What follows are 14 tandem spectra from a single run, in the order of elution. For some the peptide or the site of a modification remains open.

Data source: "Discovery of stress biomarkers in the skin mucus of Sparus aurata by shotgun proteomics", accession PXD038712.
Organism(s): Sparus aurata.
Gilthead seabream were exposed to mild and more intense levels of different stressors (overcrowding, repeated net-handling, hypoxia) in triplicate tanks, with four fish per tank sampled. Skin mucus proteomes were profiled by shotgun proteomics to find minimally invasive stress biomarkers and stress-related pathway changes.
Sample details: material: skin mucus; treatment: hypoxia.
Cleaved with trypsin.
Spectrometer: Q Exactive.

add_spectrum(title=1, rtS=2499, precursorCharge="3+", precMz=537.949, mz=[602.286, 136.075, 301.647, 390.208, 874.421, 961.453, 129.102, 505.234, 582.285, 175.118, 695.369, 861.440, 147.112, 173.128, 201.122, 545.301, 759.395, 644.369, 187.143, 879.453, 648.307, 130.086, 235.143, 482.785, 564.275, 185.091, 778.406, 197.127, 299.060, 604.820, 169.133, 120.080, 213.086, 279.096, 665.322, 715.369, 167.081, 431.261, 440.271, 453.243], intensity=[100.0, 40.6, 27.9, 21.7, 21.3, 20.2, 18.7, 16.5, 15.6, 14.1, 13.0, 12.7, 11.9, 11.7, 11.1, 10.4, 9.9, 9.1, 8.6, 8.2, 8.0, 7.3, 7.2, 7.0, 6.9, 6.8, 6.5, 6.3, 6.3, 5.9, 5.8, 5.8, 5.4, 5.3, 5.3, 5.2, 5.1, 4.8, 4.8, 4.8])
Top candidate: LTHTEITTLPDNTR
Probability: 75%
Fragment ions:
- 602.286: y5
- 301.647: y5++
- 390.208: y3
- 505.234: y4
- 582.285: b5
- 175.118: y1
- 695.369: b6
- 545.301: b10-H2O++
- 187.143: a2
- 879.453: b8-H2O
- 564.275: b5-H2O
- 185.091: int(PD-CO)
- 778.406: b7-H2O
- 197.127: b2-H2O
- 213.086: int(PD)
- 715.369: y6
- 453.243: b4

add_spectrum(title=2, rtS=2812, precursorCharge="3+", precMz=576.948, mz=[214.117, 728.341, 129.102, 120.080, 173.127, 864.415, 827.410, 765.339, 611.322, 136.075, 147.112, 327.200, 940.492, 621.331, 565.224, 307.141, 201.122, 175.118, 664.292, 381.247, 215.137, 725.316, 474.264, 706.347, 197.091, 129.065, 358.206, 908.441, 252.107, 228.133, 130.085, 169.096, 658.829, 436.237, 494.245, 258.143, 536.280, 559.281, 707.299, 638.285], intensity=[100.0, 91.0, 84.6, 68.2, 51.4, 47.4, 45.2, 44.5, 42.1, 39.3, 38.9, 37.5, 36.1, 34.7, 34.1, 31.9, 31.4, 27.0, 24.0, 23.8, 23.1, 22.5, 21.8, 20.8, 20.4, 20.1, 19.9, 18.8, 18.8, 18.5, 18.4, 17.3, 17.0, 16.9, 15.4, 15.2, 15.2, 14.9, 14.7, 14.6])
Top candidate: VRDTSFTGVTVEEC[Carbamidomethyl]K with an M+1 precursor
Probability: 99%
Fragment ions:
- 129.102: y1-H2O
- 120.080: b2-NH3++
- 864.415: b8
- 765.339: y6
- 147.112: y1
- 565.224: y4
- 307.141: y2
- 664.292: y5
- 706.347: b6
- 130.085: y1-NH3
- 258.143: int(TGV)
- 559.281: b5

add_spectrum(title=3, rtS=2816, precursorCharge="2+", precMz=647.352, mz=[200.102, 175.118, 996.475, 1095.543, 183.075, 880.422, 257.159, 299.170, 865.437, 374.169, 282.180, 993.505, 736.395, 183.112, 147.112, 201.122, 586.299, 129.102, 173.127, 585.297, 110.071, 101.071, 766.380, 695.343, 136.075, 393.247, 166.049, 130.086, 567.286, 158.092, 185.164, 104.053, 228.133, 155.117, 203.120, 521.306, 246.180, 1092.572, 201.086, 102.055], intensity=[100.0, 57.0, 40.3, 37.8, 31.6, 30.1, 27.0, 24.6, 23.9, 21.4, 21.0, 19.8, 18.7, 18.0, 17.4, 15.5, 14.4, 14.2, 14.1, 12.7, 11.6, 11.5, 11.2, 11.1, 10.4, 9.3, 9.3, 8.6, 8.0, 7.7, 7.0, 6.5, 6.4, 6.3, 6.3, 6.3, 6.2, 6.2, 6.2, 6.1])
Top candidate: VTVLNAQYQTR with an M+1 precursor
Probability: 99%
Fragment ions:
- 175.118: y1
- 880.422: y7
- 299.170: int(LNA)
- 282.180: b3-H2O
- 993.505: y8
- 183.112: b2-H2O
- 201.122: b2
- 173.127: a2
- 101.071: Imm-Q
- 766.380: y6
- 695.343: y5
- 136.075: Imm-Y
- 567.286: y4
- 158.092: y1-NH3
- 1092.572: y9

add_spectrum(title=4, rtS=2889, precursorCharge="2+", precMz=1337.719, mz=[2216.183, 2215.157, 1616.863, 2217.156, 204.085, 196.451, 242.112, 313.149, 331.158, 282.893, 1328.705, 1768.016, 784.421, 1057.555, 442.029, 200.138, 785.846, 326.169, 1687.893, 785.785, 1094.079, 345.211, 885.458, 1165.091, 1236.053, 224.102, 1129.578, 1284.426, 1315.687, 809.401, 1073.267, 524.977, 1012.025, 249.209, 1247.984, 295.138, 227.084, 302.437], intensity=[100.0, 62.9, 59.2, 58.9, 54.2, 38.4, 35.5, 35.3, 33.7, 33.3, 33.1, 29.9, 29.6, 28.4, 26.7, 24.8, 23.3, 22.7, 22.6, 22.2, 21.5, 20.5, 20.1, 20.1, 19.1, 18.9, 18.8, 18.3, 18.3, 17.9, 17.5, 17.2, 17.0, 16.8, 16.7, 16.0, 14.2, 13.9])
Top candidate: GTTAKPVETTAPEATTLTVETTKPTK with an M+1 precursor
Probability: 90%
Fragment ions:
- 2215.157: y21
- 1616.863: y15
- 242.112: b3-H2O
- 313.149: b4-H2O
- 331.158: b4
- 1328.705: precursor-NH3++
- 784.421: b8
- 1057.555: b11
- 326.169: int(PVE)
- 1687.893: y16
- 345.211: y3
- 885.458: b9
- 1165.091: b23++

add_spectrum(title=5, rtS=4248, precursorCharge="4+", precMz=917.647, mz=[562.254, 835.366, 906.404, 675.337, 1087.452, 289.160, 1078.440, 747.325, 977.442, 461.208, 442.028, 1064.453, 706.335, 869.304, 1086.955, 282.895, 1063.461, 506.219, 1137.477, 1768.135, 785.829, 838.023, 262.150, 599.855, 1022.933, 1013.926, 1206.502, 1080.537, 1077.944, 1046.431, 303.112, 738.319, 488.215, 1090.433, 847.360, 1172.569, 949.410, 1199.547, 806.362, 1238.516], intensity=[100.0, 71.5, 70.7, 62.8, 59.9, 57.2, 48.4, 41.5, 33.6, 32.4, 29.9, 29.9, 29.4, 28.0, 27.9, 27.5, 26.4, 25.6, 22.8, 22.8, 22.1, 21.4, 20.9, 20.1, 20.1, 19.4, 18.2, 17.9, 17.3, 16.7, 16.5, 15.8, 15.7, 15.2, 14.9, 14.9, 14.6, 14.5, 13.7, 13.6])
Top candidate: QKAEDAHIDAHYYEQDEEPTGTC[Carbamidomethyl]AAC[Carbamidomethyl]ITGDNR with an M+2 precursor
Probability: 85%
Fragment ions:
- 562.254: y5
- 835.366: y7
- 906.404: y8
- 675.337: y6
- 1087.452: b18++ iso1
- 289.160: y2
- 1078.440: b18-NH3++
- 747.325: y14++
- 977.442: y9
- 461.208: y4
- 1086.955: b18++
- 1137.477: y10
- 1013.926: b17-NH3++
- 1077.944: b18-H2O++
- 303.112: int(C[Carbamidomethyl]AA)
- 738.319: y14-H2O++
- 1199.547: b11-NH3
- 1238.516: y11

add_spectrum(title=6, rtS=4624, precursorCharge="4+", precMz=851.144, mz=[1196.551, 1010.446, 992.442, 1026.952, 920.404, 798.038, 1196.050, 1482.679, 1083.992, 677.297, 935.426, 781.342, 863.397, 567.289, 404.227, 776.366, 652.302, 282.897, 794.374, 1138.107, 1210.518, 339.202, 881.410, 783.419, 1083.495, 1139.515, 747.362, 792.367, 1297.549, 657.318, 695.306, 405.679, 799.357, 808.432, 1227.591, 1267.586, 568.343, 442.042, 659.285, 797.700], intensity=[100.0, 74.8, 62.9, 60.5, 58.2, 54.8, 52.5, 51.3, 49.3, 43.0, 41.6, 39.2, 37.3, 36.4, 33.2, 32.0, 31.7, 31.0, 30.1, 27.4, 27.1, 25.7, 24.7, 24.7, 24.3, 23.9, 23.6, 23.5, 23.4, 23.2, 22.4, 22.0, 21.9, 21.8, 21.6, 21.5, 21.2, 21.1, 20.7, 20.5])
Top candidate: NPHASTSVSEPQISSC[Carbamidomethyl]HVGGTSDEQQLYWAK with an M+1 precursor
Probability: 90%
Fragment ions:
- 1196.551: y21++ iso1
- 1010.446: b10
- 992.442: b10-H2O
- 1026.952: y18++
- 798.038: y21+++ iso1
- 1196.050: y21++
- 1482.679: y13
- 1083.992: y19++ iso1
- 677.297: b7-H2O
- 863.397: b9-H2O
- 567.289: y4
- 404.227: y3
- 776.366: b8-H2O
- 794.374: b8
- 339.202: int(PQI)
- 881.410: b9
- 1083.495: y19++
- 695.306: b7
- 808.432: y6
- 1267.586: y10
- 797.700: y21+++

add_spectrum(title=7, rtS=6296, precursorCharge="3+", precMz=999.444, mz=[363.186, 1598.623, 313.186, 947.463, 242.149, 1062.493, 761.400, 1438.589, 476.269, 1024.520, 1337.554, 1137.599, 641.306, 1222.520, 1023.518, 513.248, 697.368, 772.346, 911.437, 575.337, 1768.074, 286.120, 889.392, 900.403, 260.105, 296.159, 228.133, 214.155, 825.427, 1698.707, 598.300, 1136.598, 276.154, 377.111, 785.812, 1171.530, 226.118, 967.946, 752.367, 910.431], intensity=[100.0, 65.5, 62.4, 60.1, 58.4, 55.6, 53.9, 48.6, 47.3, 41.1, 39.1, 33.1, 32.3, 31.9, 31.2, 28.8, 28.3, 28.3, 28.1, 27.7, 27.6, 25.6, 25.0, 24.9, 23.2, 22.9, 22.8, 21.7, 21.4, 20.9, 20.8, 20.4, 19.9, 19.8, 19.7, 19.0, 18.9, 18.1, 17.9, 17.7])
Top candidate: QLAPGMVQQMQSVC[Carbamidomethyl]TDC[Carbamidomethyl]N[Deamidated]GEGEVISEK
Probability: 98%
Fragment ions:
- 363.186: y3
- 1598.623: y14
- 313.186: b3
- 947.463: y9
- 242.149: b2
- 1062.493: y10
- 761.400: y7
- 1438.589: y13
- 476.269: y4
- 1337.554: y12
- 641.306: int(PGMVQQ)
- 1222.520: y11
- 513.248: int(PGMVQ)
- 697.368: b7
- 575.337: y5
- 286.120: int(PGM)
- 260.105: int(QM)
- 296.159: b3-NH3
- 228.133: int(VQ)
- 214.155: a2
- 825.427: b8
- 598.300: b6
- 276.154: y2
- 377.111: int(C[Carbamidomethyl]TD)
- 226.118: int(APG)

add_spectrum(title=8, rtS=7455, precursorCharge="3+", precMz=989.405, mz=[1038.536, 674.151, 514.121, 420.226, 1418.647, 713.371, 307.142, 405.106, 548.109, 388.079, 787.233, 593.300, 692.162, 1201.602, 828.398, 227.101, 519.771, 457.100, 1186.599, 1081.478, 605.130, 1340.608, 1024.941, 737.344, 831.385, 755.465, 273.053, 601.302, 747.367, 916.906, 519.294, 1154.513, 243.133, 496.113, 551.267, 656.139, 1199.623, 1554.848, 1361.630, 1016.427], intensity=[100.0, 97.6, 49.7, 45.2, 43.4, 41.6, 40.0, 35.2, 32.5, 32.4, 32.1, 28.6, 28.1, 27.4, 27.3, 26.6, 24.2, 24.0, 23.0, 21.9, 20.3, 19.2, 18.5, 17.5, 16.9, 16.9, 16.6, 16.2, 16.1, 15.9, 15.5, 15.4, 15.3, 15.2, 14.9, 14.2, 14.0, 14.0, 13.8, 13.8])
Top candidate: C[Pyro-carbamidomethyl]EDC[Carbamidomethyl]GSLLSEGDNQGC[Carbamidomethyl]YPLDGHVLC[Carbamidomethyl]K
Probability: 75%
Fragment ions:
- 1038.536: y9
- 674.151: b6-H2O
- 420.226: y3
- 1418.647: y12
- 713.371: y6
- 307.142: y2
- 405.106: int(EDC[Carbamidomethyl])
- 548.109: b4
- 388.079: b3
- 787.233: b7-H2O
- 692.162: b6
- 1201.602: y10
- 828.398: y7
- 519.771: y9++
- 1081.478: y19++
- 605.130: b5
- 1024.941: y18++
- 273.053: b2
- 601.302: y10++
- 916.906: y16++
- 519.294: y4
- 1361.630: y11
- 1016.427: y18-NH3++

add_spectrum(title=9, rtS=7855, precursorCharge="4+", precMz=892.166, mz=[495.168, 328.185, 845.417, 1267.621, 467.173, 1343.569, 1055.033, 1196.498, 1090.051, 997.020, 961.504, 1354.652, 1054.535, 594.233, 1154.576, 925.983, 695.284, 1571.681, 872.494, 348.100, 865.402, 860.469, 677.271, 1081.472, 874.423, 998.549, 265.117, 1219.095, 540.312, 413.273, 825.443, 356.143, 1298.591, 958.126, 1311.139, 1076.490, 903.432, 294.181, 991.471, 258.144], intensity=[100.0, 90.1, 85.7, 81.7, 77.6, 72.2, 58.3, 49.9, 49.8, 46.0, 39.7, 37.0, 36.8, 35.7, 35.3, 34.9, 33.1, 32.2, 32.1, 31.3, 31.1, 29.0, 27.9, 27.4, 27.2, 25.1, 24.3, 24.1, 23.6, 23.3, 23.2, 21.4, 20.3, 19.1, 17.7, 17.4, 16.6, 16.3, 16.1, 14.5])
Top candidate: C[Pyro-carbamidomethyl]FGFVTYSSPEEADAAMAARPHTVDGNAVEVKR
Probability: 70%
Fragment ions:
- 495.168: b4
- 328.185: int(VEV)
- 845.417: y24+++
- 1267.621: y24++
- 467.173: a4
- 1055.033: y20++ iso1
- 1090.051: y21++
- 997.020: y19++
- 961.504: y18++
- 1354.652: y26++
- 1054.535: y20++
- 594.233: b5
- 1154.576: y22++
- 925.983: y17++
- 695.284: b6
- 872.494: y8
- 348.100: b3
- 860.469: y16++
- 677.271: b6-H2O
- 874.423: y25+++
- 265.117: int(TY)
- 1219.095: y23++
- 356.143: int(PEE)
- 1311.139: y25++
- 903.432: y26+++
- 991.471: y28+++

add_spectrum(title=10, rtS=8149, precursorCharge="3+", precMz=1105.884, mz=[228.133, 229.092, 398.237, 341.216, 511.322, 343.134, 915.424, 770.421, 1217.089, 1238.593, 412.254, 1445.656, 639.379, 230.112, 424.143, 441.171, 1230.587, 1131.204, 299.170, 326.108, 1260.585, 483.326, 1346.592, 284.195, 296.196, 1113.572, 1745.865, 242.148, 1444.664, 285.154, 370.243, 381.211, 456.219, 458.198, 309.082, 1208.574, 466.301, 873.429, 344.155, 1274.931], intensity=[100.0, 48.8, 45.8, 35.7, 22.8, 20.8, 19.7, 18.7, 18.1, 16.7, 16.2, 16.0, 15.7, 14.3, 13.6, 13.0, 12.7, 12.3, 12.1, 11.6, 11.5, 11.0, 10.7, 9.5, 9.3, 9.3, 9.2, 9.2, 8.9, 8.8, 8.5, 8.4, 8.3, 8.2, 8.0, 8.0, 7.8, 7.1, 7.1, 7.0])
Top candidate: NIIGLQMGTNAGASQAGMTGYGRPR[Deamidated]QIINNNP
Probability: 45%
Other possibilities: NIIGLQMGTNAGASQAGMTGYGRPRQIINNNP with an M+1 precursor, probability 15%; NIIGLQMGTNAGASQAGMTGYGR[Deamidated]PRQIINNNP, probability 15%
Fragment ions for the first candidate:
- 228.133: b2
- 229.092: int(NN)
- 398.237: b4
- 341.216: b3
- 511.322: b5
- 343.134: int(NNN)
- 770.421: b7
- 412.254: int(IGLQ)
- 639.379: b6
- 230.112: y2
- 441.171: y4-NH3
- 299.170: int(GLQ)
- 483.326: a5
- 284.195: int(IIG)
- 1113.572: b11
- 242.148: int(LQ)
- 370.243: a4
- 381.211: b4-NH3
- 456.219: int(INNN)
- 458.198: y4
- 344.155: y3

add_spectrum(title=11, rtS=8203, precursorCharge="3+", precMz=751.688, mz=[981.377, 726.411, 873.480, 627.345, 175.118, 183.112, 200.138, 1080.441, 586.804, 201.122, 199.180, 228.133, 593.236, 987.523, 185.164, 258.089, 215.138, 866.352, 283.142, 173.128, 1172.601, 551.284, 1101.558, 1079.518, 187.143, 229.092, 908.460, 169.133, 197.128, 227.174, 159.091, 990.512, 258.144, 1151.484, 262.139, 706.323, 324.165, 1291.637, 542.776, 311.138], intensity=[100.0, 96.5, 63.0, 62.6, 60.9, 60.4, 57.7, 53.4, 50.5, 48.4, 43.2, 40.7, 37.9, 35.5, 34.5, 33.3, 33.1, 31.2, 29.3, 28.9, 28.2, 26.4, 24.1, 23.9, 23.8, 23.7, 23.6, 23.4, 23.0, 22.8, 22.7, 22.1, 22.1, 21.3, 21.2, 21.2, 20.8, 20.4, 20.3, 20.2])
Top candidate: RLVEEVFNNAVDC[Carbamidomethyl]LSDEDK with an M+1 precursor
Probability: 99%
Fragment ions:
- 981.377: y8
- 726.411: b6
- 873.480: b7
- 627.345: b5
- 183.112: int(LS-H2O)
- 1080.441: y9
- 586.804: b10++
- 201.122: int(LS)
- 593.236: y5
- 987.523: b8
- 866.352: y7
- 173.128: int(LS-CO)
- 1172.601: b10
- 551.284: b9++
- 1101.558: b9
- 229.092: int(NN)
- 1151.484: y10
- 262.139: y2
- 706.323: y6
- 542.776: b9-NH3++

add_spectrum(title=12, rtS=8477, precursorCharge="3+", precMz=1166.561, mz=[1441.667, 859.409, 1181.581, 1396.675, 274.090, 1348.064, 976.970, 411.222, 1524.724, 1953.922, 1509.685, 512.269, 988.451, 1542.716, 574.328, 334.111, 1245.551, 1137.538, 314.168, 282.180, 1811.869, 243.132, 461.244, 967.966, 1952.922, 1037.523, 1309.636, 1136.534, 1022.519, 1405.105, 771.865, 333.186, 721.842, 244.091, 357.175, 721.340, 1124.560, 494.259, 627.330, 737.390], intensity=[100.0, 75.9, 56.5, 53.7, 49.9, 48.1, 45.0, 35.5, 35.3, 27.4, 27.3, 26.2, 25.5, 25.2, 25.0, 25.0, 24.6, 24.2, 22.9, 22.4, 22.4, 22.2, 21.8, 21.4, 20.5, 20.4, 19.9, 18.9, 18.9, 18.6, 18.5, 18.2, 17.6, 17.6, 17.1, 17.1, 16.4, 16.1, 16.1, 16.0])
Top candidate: ENLLSSDAIC[Carbamidomethyl]DVAGVPALETPVEQEPTEEQQK with an M+1 precursor
Probability: 90%
Fragment ions:
- 1441.667: y12
- 859.409: y7
- 976.970: y17++
- 411.222: int(PALE)
- 1953.922: y17 iso1
- 512.269: int(PALET)
- 988.451: y8
- 1542.716: y13
- 1245.551: y10
- 314.168: int(ALE)
- 282.180: int(PAL)
- 967.966: y17-H2O++
- 1952.922: y17
- 771.865: y13++
- 721.842: y12++ iso1
- 244.091: b2
- 357.175: b3
- 721.340: y12++

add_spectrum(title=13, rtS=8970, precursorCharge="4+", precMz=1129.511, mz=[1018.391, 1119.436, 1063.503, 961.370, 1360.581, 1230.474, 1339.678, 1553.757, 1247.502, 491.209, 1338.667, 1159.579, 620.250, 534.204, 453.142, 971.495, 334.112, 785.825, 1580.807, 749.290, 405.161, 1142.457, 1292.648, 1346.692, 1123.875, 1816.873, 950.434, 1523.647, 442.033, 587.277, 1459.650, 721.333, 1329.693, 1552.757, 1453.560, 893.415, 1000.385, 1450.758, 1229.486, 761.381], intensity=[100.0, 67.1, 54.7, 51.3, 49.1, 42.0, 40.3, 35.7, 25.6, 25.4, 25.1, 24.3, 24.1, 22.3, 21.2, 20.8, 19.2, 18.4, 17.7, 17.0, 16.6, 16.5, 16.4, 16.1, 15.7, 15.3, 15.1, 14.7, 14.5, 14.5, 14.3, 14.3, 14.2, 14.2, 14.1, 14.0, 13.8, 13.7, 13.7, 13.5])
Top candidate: MIC[Carbamidomethyl]EYSEEVTPIAVEMTQHLAMTFNQVIQTGPDEEGGDDK with an M+2 precursor
Probability: 70%
Other possibilities: MIC[Carbamidomethyl]EYSEEVTPIAVEMTQHLAMTFN[Deamidated]QVIQTGPDEEGGDDK with an M+1 precursor, probability 10%
Deamidation and a 13C precursor both add about 1 Da.
Fragment ions for the first candidate:
- 1018.391: y10
- 1119.436: y11
- 961.370: y9
- 1360.581: y13
- 1230.474: y12-NH3
- 1247.502: y12
- 491.209: y5
- 620.250: y6
- 534.204: b4
- 453.142: int(C[Carbamidomethyl]EY)
- 749.290: y7
- 405.161: b3
- 1459.650: y14
- 1000.385: y10-H2O
- 1229.486: y12-H2O

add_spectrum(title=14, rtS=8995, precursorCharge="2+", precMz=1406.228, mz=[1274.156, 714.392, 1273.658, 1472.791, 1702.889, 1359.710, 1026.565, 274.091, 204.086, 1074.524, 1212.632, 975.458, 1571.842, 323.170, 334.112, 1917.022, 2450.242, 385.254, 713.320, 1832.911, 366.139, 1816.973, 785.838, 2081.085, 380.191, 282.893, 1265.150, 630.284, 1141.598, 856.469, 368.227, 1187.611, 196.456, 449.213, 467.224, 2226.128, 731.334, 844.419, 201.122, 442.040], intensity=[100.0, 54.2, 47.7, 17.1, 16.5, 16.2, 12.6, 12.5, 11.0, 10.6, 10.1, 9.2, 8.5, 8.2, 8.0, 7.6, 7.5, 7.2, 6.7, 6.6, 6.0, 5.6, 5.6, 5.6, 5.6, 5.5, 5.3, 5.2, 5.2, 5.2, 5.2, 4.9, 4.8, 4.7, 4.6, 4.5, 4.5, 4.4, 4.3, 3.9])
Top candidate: YTPPGAGSYTIMVLFADQAIPMTPIR with an M+1 precursor
Probability: 90%
Fragment ions:
- 1274.156: y24++ iso1
- 714.392: y6
- 1273.658: y24++
- 1472.791: y13
- 1702.889: y15
- 1359.710: y12
- 1026.565: y9
- 1212.632: y11
- 1571.842: y14
- 323.170: int(PPGA)
- 1917.022: y17
- 385.254: y3
- 713.320: b8-H2O
- 380.191: int(PPGAG)
- 1265.150: y24-NH3++
- 1141.598: y10
- 368.227: y3-NH3
- 467.224: int(PPGAGS)
- 731.334: b8